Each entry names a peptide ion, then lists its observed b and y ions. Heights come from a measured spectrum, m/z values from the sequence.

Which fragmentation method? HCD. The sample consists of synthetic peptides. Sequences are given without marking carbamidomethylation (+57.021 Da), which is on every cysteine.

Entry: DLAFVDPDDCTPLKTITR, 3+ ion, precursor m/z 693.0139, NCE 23
175.119/11 (y1)
229.118/402 (b2)
300.155/605 (b3)
447.224/272 (b4)
490.298/14 (y4)
545.308/18 (y9²⁺)
546.292/150 (b5)
602.821/30 (y10²⁺)
660.335/24 (y11²⁺)
661.319/40 (b6)
708.861/895 (y12²⁺)
758.372/18 (b7)
766.375/999 (y13²⁺)
815.909/994 (y14²⁺)
828.530/18 (y7)
889.443/636 (y15²⁺)
924.962/432 (y16²⁺)
1089.609/11 (y9)
1204.635/5 (y10)

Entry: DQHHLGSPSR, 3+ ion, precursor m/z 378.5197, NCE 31
175.119/643 (y1)
180.106/166 (y3²⁺)
359.204/662 (y3)
377.204/166 (y7²⁺)
445.733/114 (y8²⁺)
446.236/344 (y4)
503.257/999 (y5)
518.211/140 (b4)
616.341/557 (y6)
753.400/129 (y7)

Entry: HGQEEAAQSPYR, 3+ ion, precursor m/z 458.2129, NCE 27
175.119/107 (y1)
195.088/45 (b2)
218.121/198 (y3²⁺)
226.598/16 (b4²⁺)
261.637/84 (y4²⁺)
291.119/238 (b5²⁺)
323.146/64 (b3)
325.666/21 (y5²⁺)
326.638/182 (b6²⁺)
338.182/68 (y2)
361.185/20 (y6²⁺)
362.156/96 (b7²⁺)
426.186/12 (b8²⁺)
435.235/579 (y3)
452.189/300 (b4)
469.702/45 (b9²⁺)
522.267/999 (y4)
581.231/691 (b5)
650.326/699 (y5)
652.269/988 (b6)
721.363/252 (y6)
723.306/350 (b7)
792.400/107 (y7)
851.364/73 (b8)
938.396/14 (b9)

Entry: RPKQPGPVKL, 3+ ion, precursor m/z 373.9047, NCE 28
132.102/232 (y1)
228.663/59 (y4²⁺)
254.161/602 (b2)
255.661/307 (b4²⁺)
260.197/524 (y2)
304.187/70 (b5²⁺)
305.700/206 (y6²⁺)
332.698/126 (b6²⁺)
359.265/42 (y3)
381.224/101 (b7²⁺)
382.256/999 (b3)
430.759/113 (b8²⁺)
456.318/270 (y4)
494.806/19 (b9²⁺)
510.315/367 (b4)
513.340/283 (y5)
607.367/32 (b5)
610.392/508 (y6)
664.389/167 (b6)
860.510/75 (b8)